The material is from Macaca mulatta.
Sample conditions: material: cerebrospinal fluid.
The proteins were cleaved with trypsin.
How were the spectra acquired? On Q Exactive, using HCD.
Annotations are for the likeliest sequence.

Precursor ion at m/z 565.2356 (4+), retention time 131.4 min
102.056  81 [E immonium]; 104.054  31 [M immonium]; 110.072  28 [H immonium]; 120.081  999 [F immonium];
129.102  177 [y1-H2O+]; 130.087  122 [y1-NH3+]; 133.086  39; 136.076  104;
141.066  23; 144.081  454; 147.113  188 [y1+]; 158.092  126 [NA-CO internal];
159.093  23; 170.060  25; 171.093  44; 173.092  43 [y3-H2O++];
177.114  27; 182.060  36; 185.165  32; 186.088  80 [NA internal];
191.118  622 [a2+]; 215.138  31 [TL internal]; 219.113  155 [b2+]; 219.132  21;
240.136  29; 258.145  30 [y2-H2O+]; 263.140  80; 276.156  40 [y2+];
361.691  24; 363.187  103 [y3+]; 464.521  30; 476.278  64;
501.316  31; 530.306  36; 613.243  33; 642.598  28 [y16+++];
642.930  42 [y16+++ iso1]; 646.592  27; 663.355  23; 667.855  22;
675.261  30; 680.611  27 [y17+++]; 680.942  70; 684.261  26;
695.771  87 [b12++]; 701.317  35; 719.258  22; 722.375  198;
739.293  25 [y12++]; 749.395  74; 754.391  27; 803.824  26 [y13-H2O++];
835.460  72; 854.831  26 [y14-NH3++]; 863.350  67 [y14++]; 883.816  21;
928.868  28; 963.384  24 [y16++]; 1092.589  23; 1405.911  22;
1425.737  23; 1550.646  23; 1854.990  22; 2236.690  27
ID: AFNAETFTFHADMC[+57.0215]TLSEK and a calcium ion in place of two protons (+37.947 Da), position not fixed by the fragments
ID confidence: 90%
Also possible: n/a
Neutral mass: 2256.913 Da